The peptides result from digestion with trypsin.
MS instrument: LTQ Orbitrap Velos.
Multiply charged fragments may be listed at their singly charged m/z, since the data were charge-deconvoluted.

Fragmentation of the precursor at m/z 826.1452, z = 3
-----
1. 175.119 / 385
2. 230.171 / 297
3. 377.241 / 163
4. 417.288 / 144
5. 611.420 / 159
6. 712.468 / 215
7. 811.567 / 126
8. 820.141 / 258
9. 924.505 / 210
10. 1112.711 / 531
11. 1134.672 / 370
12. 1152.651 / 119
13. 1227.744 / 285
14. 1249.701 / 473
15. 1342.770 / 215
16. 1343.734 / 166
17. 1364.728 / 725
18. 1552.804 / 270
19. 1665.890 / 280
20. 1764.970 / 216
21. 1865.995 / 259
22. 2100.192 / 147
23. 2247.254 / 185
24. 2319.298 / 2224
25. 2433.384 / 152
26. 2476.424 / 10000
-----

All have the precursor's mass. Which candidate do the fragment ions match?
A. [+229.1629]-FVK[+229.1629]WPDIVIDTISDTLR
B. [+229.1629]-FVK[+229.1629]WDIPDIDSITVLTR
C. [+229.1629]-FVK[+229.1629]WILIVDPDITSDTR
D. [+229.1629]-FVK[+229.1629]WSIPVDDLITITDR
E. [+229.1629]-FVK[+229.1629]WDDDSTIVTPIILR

[+229.1629]-FVK[+229.1629]WDDDSTIVTPIILR, option E. Compare the matched b and y ions: 4 for A, 6 for B, 4 for C, 4 for D and 16 for E.

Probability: 0.99
Annotated peaks:
175.119  y1
611.420  y5
712.468  y6
1112.711  y10
1227.744  y11
1342.770  y12
2100.192  y16
377.241  b1
417.288  b3(2+)
1134.672  b5
1249.701  b6
1364.728  b7
1552.804  b9
1665.890  b10
1764.970  b11
1865.995  b12
924.505  b12-H2O(2+)
820.141  precursor-H2O(3+)
2476.424  precursor
230.171  intact tag